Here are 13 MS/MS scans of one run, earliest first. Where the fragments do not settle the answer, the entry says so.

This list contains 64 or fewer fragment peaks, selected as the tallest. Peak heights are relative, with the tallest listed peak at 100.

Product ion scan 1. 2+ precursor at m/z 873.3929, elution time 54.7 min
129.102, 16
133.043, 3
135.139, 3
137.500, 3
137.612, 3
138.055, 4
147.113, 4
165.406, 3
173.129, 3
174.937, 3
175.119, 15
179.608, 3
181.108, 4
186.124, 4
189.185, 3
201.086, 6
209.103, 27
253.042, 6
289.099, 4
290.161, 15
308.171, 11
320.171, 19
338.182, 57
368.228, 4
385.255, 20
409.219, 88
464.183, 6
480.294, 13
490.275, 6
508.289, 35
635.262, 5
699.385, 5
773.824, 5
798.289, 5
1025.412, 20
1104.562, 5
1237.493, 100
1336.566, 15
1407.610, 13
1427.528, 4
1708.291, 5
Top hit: SLHAVPDLNSSEC[Carbamidomethyl]C[Carbamidomethyl]R at M+1 (confidence 0.90)
Monoisotopic mass: 1743.7669 Da | Protein match: Gasdermin pore forming domain-containing protein (NEMVEDRAFT_v1g248453, A7T146) | Taxon: Nematostella vectensis | Precursor neutral mass: 1744.771 Da (M+1 peak)
Annotation: 133.043 is immonium C(cam), 173.129 is a(2), 175.119 is y(1), 181.108 is internal HA-CO, 209.103 is internal HA, 308.171 is internal HAV, 320.171 is b(3)-H2O, 338.182 is b(3), 409.219 is b(4), 480.294 is a(5), 490.275 is b(5)-H2O, 508.289 is b(5), 798.289 is y(6), 1025.412 is y(8), 1237.493 is y(10), 1336.566 is y(11), 1407.610 is y(12)

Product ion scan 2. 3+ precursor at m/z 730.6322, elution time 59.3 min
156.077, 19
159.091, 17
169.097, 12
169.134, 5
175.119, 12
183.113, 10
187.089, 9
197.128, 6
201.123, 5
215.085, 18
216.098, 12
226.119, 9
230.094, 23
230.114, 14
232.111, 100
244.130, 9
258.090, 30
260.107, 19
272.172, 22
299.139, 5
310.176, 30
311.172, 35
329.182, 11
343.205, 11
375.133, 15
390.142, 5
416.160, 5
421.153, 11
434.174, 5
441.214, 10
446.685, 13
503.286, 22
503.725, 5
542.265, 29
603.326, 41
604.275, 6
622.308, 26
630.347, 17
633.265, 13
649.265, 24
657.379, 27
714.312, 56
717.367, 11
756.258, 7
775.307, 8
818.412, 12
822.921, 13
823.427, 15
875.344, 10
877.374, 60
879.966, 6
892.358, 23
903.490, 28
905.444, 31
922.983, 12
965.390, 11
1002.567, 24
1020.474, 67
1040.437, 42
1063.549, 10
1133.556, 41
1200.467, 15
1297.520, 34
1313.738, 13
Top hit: C[Carbamidomethyl]VDKTQC[Carbamidomethyl]PC[Carbamidomethyl]YYGDTMYK at M+1 (confidence 0.99)
Monoisotopic mass: 2187.8734 Da | Precursor neutral mass: 2188.875 Da (M+1 peak)
Annotation: 232.111 is a(2), 260.107 is b(2), 310.176 is y(2), 375.133 is b(3), 390.142 is internal TQC[Carbamidomethyl], 421.153 is internal PC[Carbamidomethyl]Y, 441.214 is y(3), 446.685 is b(7)^2+, 542.265 is y(4), 604.275 is b(5), 649.265 is y(10)^2+, 714.312 is y(6), 875.344 is b(7)-NH3, 877.374 is y(7), 892.358 is b(7), 965.390 is y(15)^2+, 1040.437 is y(8), 1200.467 is y(9), 1297.520 is y(10)

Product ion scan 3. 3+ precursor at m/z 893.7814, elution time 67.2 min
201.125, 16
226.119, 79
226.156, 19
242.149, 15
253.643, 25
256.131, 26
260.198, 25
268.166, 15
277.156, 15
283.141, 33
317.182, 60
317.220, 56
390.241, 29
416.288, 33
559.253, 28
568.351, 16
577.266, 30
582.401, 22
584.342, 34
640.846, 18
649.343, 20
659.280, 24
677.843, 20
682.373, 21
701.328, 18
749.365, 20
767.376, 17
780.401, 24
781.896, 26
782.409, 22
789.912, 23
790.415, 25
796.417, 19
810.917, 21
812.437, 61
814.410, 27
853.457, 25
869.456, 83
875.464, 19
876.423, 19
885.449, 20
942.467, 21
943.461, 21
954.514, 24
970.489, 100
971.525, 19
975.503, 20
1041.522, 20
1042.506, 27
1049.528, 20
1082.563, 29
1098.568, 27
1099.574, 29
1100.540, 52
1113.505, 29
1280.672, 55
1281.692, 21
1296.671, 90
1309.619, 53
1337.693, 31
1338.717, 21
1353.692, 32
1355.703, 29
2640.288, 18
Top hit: GSQGDKGAIGATGPQGPTGATGPMGPIGP[Oxidation]K at M+1 (confidence 0.65) or GSQGDKGAIGATGPQGPTGATGPM[Oxidation]GPIGPK at M+1 (confidence 0.20)
Localization is not certain.
Protein match: Uncharacterized protein (NEMVEDRAFT_v1g210881, A7SE62) | Taxon: Nematostella vectensis | Precursor neutral mass: 2678.322 Da (M+1 peak)
Annotation (top candidate): 242.149 is y(2)-H2O, 256.131 is internal TGP, 268.166 is internal GPI, 283.141 is internal GPQ, 317.182 is y(3), 584.342 is y(6), 701.328 is b(8), 781.896 is b(18)-H2O^2+, 789.912 is y(17)^2+, 790.415 is y(17)^2+ 13C, 812.437 is y(8), 814.410 is b(9), 869.456 is y(9), 942.467 is b(11), 1098.568 is y(12), 1099.574 is y(12) 13C, 1100.540 is b(13), 1296.671 is y(14), 1353.692 is y(15)

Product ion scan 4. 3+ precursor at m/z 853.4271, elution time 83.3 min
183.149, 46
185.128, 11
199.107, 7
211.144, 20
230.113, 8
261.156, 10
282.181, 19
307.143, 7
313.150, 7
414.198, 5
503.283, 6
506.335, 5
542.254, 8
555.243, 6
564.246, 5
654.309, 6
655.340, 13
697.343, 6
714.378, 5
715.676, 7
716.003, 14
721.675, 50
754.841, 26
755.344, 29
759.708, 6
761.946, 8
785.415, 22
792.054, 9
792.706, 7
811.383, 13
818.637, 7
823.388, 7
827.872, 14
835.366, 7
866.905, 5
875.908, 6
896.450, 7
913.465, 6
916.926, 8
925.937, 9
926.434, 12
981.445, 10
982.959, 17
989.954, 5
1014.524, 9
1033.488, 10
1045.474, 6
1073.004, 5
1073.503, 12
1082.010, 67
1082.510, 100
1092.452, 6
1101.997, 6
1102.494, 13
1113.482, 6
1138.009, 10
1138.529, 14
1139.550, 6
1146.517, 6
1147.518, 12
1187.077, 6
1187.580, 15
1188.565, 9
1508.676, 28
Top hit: LAPLPTNTQLPGQIYDRDEQC[Carbamidomethyl]K at M+1 (confidence 0.99)
Monoisotopic mass: 2556.2642 Da | Protein match: Peptidase M12B domain-containing protein (NEMVEDRAFT_v1g126434, A7SPX7) | Taxon: Nematostella vectensis | Precursor neutral mass: 2557.259 Da (M+1 peak)
Annotation: 185.128 is b(2), 282.181 is b(3), 307.143 is y(2), 313.150 is internal PTN, 414.198 is internal PTNT, 542.254 is internal PTNTQ, 564.246 is y(4), 655.340 is internal PTNTQL, 754.841 is y(12)^2+, 755.344 is y(12)^2+ 13C, 811.383 is y(13)^2+, 835.366 is y(6), 866.905 is y(14)-NH3^2+, 916.926 is y(15)-H2O^2+, 925.937 is y(15)^2+, 926.434 is y(15)^2+ 13C, 982.959 is y(16)^2+, 1033.488 is y(17)^2+, 1073.004 is y(18)-H2O^2+, 1073.503 is y(18)-NH3^2+, 1082.010 is y(18)^2+, 1082.510 is y(18)^2+ 13C, 1187.077 is y(20)^2+, 1187.580 is y(20)^2+ 13C, 1508.676 is y(12)

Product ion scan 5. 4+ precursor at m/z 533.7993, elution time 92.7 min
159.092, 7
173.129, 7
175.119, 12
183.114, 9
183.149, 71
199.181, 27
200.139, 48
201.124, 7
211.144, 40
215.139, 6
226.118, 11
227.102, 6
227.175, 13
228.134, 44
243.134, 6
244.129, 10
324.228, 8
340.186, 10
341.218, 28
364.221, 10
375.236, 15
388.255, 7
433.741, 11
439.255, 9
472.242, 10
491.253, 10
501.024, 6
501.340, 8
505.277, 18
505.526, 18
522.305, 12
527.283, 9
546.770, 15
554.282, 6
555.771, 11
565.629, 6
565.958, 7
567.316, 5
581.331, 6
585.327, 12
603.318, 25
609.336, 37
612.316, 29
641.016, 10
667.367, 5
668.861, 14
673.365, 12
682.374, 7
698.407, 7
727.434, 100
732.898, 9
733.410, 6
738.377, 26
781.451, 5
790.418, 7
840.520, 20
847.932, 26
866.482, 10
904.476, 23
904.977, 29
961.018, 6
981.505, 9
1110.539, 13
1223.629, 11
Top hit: LPIIDDKLIEDKESFTVR at M+1 (confidence 0.99)
Monoisotopic mass: 2130.1572 Da | Protein match: Calx-beta domain-containing protein (NEMVEDRAFT_v1g103824, A7S430) | Taxon: Nematostella vectensis | Precursor neutral mass: 2131.168 Da (M+1 peak)
Annotation: 173.129 is internal TV-CO, 175.119 is y(1), 183.114 is internal TV-H2O, 183.149 is a(2), 199.181 is internal II-CO, 201.124 is internal TV, 211.144 is b(2), 215.139 is internal IE-CO, 227.175 is internal II, 243.134 is internal IE, 244.129 is internal DK, 324.228 is b(3), 375.236 is y(3), 433.741 is y(7)^2+, 439.255 is internal PIID, 472.242 is internal IDDK, 491.253 is y(8)^2+, 505.277 is y(4)-NH3, 522.305 is y(4), 527.283 is y(13)^3+, 546.770 is y(9)-H2O^2+, 554.282 is internal PIIDD, 555.771 is y(9)^2+, 565.629 is y(14)^3+, 565.958 is y(14)^3+ 13C, 603.318 is y(15)^3+, 609.336 is y(5), 612.316 is y(10)^2+, 641.016 is y(16)^3+, 667.367 is b(6), 668.861 is y(11)^2+, 673.365 is y(17)^3+, 682.374 is internal PIIDDK, 738.377 is y(6), 790.418 is y(13)^2+, 847.932 is y(14)^2+, 866.482 is y(7), 904.476 is y(15)^2+, 904.977 is y(15)^2+ 13C, 961.018 is y(16)^2+, 981.505 is y(8), 1110.539 is y(9), 1223.629 is y(10)

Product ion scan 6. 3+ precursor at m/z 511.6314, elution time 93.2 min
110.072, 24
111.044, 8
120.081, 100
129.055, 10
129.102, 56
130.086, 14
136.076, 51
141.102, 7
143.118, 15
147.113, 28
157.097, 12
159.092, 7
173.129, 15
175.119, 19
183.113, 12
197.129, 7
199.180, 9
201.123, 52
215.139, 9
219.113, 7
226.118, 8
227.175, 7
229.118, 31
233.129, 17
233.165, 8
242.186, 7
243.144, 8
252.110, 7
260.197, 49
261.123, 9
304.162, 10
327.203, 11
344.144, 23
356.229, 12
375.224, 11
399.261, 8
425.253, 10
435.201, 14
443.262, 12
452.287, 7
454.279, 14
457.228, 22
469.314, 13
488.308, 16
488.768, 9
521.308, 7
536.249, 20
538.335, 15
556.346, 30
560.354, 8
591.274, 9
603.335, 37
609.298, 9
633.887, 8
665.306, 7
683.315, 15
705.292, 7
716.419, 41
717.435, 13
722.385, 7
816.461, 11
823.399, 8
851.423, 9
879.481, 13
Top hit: NKLISPYLDLDIK at M+1 (confidence 0.99)
Monoisotopic mass: 1530.8657 Da | Protein match: Isocitrate dehydrogenase [NADP] (NEMVEDRAFT_v1g205753, A7S2F7) | Taxon: Nematostella vectensis | Precursor neutral mass: 1531.872 Da (M+1 peak)
Annotation: 129.102 is y(1)-H2O, 130.086 is y(1)-NH3, 136.076 is immonium Y, 147.113 is y(1), 226.118 is b(2)-NH3, 242.186 is y(2)-H2O, 243.144 is b(2), 260.197 is y(2), 327.203 is b(6)^2+, 344.144 is internal DLD, 356.229 is b(3), 375.224 is y(3), 452.287 is b(4)-NH3, 457.228 is internal LDLD, 469.314 is b(4), 488.308 is y(4), 488.768 is y(8)^2+, 538.335 is b(5)-H2O, 556.346 is b(5), 603.335 is y(5), 716.419 is y(6), 816.461 is b(7), 879.481 is y(7)

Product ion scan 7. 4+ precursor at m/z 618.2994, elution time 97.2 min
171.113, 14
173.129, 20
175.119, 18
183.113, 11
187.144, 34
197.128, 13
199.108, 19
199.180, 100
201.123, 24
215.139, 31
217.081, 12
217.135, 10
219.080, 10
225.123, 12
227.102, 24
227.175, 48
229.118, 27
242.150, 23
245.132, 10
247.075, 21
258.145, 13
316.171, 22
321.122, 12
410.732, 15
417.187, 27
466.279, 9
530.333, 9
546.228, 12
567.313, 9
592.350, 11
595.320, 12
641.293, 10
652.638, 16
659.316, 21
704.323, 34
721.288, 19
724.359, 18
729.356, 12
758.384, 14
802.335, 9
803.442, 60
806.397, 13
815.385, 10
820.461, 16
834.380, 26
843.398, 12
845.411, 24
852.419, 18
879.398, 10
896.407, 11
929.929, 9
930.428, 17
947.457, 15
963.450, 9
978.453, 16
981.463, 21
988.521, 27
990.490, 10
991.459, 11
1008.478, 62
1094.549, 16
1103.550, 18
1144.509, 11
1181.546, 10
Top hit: LTLDAPTESIFHFEGEDYKEK at M+1 (confidence 0.90)
Monoisotopic mass: 2468.1747 Da | Protein match: Uncharacterized protein (NEMVEDRAFT_v1g226879, A7S667) | Taxon: Nematostella vectensis | Precursor neutral mass: 2469.168 Da (M+1 peak)
Annotation: 187.144 is a(2), 197.128 is b(2)-H2O, 215.139 is b(2), 258.145 is y(2)-H2O, 567.313 is y(4), 641.293 is y(10)^2+, 652.638 is y(16)^3+, 879.398 is y(14)^2+, 929.929 is y(15)^2+, 930.428 is y(15)^2+ 13C, 978.453 is y(16)^2+, 1144.509 is y(9)

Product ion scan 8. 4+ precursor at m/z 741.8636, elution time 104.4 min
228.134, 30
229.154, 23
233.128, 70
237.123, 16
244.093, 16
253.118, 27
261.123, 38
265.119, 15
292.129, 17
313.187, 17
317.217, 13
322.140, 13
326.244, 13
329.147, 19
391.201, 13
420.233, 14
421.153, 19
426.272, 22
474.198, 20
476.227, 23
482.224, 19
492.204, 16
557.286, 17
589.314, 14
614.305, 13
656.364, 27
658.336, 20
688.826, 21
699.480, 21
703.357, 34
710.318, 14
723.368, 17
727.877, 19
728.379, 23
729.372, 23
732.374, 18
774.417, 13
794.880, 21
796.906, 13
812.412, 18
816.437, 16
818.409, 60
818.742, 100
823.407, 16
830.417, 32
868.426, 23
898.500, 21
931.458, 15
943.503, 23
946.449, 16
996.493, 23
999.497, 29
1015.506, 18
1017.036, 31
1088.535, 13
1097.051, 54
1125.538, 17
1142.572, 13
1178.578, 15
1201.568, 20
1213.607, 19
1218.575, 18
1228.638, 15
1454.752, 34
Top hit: TSTGYPYC[Carbamidomethyl]GGTLIHPEWVLTATHC[Carbamidomethyl]LK at M+2 (confidence 0.90)
Monoisotopic mass: 2961.4153 Da | Protein match: Peptidase S1 domain-containing protein (NEMVEDRAFT_v1g101093, A7S1T0) | Taxon: Nematostella vectensis | Precursor neutral mass: 2963.425 Da (M+2 peak)
Annotation: 322.140 is internal TGY, 329.147 is b(4)-H2O, 420.233 is y(3), 421.153 is internal PYC[Carbamidomethyl], 492.204 is b(5)-H2O, 557.286 is y(4), 658.336 is y(5), 727.877 is y(12)^2+, 728.379 is y(12)^2+ 13C, 729.372 is y(6), 812.412 is y(7)-H2O, 818.409 is y(21)^3+, 818.742 is y(21)^3+ 13C, 830.417 is y(7), 943.503 is y(8), 1017.036 is y(18)^2+, 1088.535 is y(19)-NH3^2+, 1097.051 is y(19)^2+, 1178.578 is y(20)^2+, 1228.638 is y(10), 1454.752 is y(12)

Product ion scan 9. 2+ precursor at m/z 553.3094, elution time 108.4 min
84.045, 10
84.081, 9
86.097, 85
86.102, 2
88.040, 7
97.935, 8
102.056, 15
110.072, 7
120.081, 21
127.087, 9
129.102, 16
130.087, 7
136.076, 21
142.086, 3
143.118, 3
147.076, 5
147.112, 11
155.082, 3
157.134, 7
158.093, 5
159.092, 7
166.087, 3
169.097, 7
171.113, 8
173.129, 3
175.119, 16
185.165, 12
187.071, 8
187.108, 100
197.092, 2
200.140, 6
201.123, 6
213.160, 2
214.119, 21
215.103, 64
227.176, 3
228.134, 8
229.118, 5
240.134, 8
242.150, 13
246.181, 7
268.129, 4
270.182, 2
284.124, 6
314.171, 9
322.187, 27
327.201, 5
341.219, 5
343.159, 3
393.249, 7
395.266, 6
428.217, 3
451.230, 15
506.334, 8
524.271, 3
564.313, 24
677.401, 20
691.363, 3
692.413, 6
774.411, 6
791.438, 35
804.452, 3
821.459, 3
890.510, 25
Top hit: DVVNLIEFR at M+1 (confidence 0.99)
Monoisotopic mass: 1103.5975 Da | Protein match: Peripheral plasma membrane protein CASK (NEMVEDRAFT_v1g209174, A7SAA1) | Taxon: Nematostella vectensis | Precursor neutral mass: 1104.604 Da (M+1 peak)
Annotation: 84.045 is immonium E-H2O, 86.097 is immonium L/I, 88.040 is a(1), 102.056 is immonium E, 120.081 is immonium F, 158.093 is y(1)-NH3, 175.119 is y(1), 187.108 is a(2), 197.092 is b(2)-H2O, 200.140 is internal NL-CO, 214.119 is internal VN, 215.103 is b(2), 227.176 is internal LI, 228.134 is internal NL, 314.171 is b(3), 322.187 is y(2), 327.201 is internal VNL, 341.219 is internal NLI, 428.217 is b(4), 451.230 is y(3), 524.271 is b(5)-NH3, 564.313 is y(4), 677.401 is y(5), 774.411 is y(6)-NH3, 791.438 is y(6), 890.510 is y(7)

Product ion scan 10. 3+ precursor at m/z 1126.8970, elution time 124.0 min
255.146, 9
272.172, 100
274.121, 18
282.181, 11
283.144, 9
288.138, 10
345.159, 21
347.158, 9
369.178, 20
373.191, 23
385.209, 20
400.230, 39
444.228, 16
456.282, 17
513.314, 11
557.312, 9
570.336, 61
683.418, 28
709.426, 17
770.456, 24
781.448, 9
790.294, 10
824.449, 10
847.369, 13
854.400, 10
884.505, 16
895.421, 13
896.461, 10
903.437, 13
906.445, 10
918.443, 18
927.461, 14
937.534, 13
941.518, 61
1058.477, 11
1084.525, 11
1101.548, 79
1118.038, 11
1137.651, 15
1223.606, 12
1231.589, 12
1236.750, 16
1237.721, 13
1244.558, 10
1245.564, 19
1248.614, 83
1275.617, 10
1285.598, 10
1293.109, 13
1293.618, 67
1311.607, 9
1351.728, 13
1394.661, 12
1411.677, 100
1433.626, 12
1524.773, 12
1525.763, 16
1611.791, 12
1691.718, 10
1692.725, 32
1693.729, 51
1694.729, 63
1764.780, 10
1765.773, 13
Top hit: VKDLPGVDLSLVDGDQDSIYFC[Carbamidomethyl]GNSLGLQPR at M+1 (confidence 0.99)
Monoisotopic mass: 3376.6609 Da | Protein match: Kynureninase (kynu, A7SCH8) | Taxon: Nematostella vectensis | Precursor neutral mass: 3377.669 Da (M+1 peak)
Annotation: 255.146 is y(2)-NH3, 272.172 is y(2), 369.178 is internal PGVD, 385.209 is internal GVDL, 400.230 is y(3), 456.282 is b(4), 513.314 is y(4), 570.336 is y(5), 683.418 is y(6), 709.426 is b(7), 770.456 is y(7), 824.449 is b(8), 927.461 is b(18)^2+, 937.534 is b(9), 941.518 is y(9), 1084.525 is y(10)-NH3, 1101.548 is y(10), 1137.651 is b(11), 1231.589 is y(11)-NH3, 1248.614 is y(11), 1394.661 is y(12)-NH3, 1411.677 is y(12), 1524.773 is y(13), 1611.791 is y(14)

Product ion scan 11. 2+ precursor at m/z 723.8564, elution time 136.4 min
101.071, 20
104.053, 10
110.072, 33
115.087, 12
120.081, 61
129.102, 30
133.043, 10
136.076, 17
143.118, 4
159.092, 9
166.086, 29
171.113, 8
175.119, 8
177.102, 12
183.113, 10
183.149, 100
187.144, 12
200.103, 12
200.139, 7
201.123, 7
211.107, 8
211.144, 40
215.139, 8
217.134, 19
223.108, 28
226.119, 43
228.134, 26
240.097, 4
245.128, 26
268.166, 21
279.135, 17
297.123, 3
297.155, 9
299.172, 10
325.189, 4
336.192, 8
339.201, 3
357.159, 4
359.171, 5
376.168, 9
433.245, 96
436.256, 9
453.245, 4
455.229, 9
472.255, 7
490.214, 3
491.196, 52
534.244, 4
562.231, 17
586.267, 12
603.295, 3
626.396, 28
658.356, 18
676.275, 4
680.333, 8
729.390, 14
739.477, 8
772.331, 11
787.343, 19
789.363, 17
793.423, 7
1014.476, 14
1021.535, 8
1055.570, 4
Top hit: LNPFMDAPQPIGF (confidence 0.99)
Monoisotopic mass: 1445.7013 Da | Protein match: Protein-L-isoaspartate(D-aspartate) O-methyltransferase (NEMVEDRAFT_v1g203274, A7RWP0) | Taxon: Nematostella vectensis | Precursor neutral mass: 1445.698 Da | Cleavage: one end was not made by the enzyme
Annotation: 101.071 is immonium Q, 104.053 is immonium M, 120.081 is immonium F, 166.086 is y(1), 200.139 is a(2), 211.107 is b(2)-NH3, 223.108 is y(2), 228.134 is b(2), 268.166 is internal PIG, 297.155 is internal APQ, 325.189 is b(3), 336.192 is y(3), 339.201 is internal QPI, 359.171 is internal NPF, 376.168 is internal PFM, 433.245 is y(4), 436.256 is internal PQPI, 455.229 is b(4)-NH3, 472.255 is b(4), 490.214 is internal NPFM, 491.196 is internal PFMD, 562.231 is internal PFMDA, 586.267 is b(5)-NH3, 603.295 is b(5), 658.356 is y(6), 729.390 is y(7), 772.331 is b(7)-NH3, 789.363 is b(7), 1014.476 is b(9)

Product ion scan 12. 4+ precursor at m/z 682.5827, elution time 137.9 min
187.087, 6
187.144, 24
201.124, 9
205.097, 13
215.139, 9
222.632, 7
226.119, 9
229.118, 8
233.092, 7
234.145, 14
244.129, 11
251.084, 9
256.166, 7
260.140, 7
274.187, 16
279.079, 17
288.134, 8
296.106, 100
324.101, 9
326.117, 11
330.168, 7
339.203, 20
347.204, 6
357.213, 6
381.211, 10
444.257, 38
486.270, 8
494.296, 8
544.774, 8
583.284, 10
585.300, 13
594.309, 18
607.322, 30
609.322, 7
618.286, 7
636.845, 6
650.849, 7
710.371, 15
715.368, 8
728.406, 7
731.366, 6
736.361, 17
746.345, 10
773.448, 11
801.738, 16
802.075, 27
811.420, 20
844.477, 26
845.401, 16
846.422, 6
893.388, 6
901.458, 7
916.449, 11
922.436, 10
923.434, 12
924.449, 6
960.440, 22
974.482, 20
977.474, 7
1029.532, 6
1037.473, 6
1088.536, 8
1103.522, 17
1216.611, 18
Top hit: C[Carbamidomethyl]YPDRVDYVDKVLEYTSELFSK at M+1 (confidence 0.90)
Monoisotopic mass: 2725.2945 Da | Protein match: Vacuolar protein sorting-associated protein 35 (NEMVEDRAFT_v1g161846, A7RRD4) | Taxon: Nematostella vectensis | Precursor neutral mass: 2726.302 Da (M+1 peak)
Annotation: 234.145 is y(2), 296.106 is a(2), 324.101 is b(2), 330.168 is internal SEL, 381.211 is y(3), 494.296 is y(4), 583.284 is internal PDRVD, 710.371 is y(6), 746.345 is internal PDRVDY, 801.738 is y(20)^3+, 802.075 is y(20)^3+ 13C, 811.420 is y(7), 974.482 is y(8), 1103.522 is y(9), 1216.611 is y(10)

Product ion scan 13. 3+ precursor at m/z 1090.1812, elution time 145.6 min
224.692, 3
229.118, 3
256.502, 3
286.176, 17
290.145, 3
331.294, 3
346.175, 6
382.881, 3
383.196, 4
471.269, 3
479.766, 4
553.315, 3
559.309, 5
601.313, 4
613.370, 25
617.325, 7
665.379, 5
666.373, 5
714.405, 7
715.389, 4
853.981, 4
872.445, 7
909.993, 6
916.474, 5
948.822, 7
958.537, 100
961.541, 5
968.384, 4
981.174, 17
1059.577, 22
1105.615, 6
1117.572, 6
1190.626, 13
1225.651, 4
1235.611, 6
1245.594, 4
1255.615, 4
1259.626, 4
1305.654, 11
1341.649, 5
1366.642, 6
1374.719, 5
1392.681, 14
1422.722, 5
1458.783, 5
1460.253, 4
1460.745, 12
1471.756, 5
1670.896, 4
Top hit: TIAFWLMDKEMYTNMSDMTPFTPIIDR at M+1 (confidence 0.90)
Monoisotopic mass: 3266.5160 Da | Protein match: 1,4-alpha-glucan branching enzyme (NEMVEDRAFT_v1g165393, A7S1S6) | Taxon: Nematostella vectensis | Precursor neutral mass: 3267.522 Da (M+1 peak)
Annotation: 229.118 is internal ID, 286.176 is b(3), 290.145 is y(2), 346.175 is internal TPF, 479.766 is y(8)^2+, 601.313 is b(5)-H2O, 613.370 is y(5), 714.405 is y(6), 958.537 is y(8), 1059.577 is y(9), 1190.626 is y(10), 1235.611 is b(10), 1305.654 is y(11), 1366.642 is b(11), 1392.681 is y(12)

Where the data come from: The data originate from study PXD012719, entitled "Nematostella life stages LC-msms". The specimen is from Nematostella vectensis. Proteolytic enzyme: trypsin. Acquisition details: instrument Q Exactive, fragmentation HCD.